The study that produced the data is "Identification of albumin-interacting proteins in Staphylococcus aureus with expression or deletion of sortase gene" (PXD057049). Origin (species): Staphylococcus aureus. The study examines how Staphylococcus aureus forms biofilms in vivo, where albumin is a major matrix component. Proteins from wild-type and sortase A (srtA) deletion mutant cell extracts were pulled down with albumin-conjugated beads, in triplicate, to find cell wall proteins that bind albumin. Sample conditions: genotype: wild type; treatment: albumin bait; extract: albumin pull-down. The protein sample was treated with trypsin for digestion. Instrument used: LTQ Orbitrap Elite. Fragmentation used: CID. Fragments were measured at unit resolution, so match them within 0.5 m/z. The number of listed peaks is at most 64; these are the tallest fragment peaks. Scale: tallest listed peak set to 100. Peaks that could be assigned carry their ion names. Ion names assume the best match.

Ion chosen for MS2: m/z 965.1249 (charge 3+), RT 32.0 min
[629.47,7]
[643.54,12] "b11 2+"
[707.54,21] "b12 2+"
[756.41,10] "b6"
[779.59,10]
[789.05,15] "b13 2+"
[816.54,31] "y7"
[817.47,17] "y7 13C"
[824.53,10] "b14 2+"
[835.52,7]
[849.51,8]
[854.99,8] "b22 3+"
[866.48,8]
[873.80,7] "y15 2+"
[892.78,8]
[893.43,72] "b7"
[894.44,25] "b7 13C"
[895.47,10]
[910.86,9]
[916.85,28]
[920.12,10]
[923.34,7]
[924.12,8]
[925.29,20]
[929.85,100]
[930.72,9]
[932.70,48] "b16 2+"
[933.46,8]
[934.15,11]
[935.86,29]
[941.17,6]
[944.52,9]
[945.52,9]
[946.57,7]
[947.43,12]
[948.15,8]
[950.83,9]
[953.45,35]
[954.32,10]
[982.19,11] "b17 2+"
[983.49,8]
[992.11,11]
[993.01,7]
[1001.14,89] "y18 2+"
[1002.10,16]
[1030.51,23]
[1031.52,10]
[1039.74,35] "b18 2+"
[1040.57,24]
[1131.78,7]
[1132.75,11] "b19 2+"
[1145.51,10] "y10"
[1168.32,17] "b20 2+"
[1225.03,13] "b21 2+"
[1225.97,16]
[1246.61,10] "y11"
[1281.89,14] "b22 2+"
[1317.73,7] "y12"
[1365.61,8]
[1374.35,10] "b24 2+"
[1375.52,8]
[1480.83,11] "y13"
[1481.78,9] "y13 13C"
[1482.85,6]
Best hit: MRWNPAHPGTHQYATDVDWANINAK
Probability: 0.99
Monoisotopic mass: 2892.3514 Da | Precursor mass error: +0.5 ppm | Explained intensity: 49% | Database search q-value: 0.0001